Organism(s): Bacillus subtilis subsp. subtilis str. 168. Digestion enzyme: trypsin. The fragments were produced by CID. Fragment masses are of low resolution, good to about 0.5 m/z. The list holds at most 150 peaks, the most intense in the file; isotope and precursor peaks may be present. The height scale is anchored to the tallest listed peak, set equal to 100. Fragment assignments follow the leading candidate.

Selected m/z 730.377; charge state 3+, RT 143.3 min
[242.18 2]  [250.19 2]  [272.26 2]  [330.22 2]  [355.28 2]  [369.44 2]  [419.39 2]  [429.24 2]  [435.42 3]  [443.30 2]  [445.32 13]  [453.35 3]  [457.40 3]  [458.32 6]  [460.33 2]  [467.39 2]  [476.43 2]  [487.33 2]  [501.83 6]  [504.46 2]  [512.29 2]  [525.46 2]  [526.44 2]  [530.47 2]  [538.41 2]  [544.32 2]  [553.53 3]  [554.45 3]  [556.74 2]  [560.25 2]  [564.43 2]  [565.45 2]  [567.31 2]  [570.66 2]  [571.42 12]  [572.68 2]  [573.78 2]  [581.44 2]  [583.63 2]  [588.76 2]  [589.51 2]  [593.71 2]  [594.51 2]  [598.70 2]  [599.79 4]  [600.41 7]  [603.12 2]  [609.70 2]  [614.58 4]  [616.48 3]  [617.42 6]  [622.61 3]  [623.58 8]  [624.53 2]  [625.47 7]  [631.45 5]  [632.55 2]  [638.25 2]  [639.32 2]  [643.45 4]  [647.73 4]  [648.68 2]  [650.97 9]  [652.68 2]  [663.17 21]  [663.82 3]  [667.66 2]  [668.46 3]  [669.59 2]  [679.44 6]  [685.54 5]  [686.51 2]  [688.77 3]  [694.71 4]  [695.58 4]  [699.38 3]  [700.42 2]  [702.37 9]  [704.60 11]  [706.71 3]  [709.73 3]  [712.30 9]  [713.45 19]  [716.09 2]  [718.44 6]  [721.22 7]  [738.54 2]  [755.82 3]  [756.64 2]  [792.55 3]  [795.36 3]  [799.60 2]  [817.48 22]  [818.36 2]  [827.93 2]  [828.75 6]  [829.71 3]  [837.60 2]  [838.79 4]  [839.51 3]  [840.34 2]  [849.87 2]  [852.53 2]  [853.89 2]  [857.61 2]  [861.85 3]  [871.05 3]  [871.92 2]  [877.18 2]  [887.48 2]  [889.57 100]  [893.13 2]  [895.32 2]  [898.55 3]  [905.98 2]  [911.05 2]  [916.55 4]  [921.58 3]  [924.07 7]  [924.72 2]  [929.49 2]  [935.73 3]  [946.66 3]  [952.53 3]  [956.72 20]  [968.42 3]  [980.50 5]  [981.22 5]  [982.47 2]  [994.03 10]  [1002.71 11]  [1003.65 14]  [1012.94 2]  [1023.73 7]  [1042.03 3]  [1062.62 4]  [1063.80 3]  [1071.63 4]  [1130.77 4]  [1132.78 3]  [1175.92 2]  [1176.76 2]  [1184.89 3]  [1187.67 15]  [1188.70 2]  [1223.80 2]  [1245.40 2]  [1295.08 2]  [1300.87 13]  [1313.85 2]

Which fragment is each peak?
y(2)+	272.26
y(3)+	435.42
y(4)+	564.43
y(5)+	679.44
y(6)+	792.55
y(7)+	889.57
y(7)++	445.32
y(8)+	1002.71
y(9)+	1130.77
y(16)++	956.72
b(5)+	617.42
b(7)+	817.48
b(8)+	946.66
b(10)+	1187.67
b(11)+	1300.87
b(11)++	650.97
b(5)-NH3+	600.41
b(6)-NH3+	713.45
b(7)+ M+1	818.36
b(10)+ M+1	1188.70

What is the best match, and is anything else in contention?
- NYPELISELQIPLDEYPR (prob. 0.99)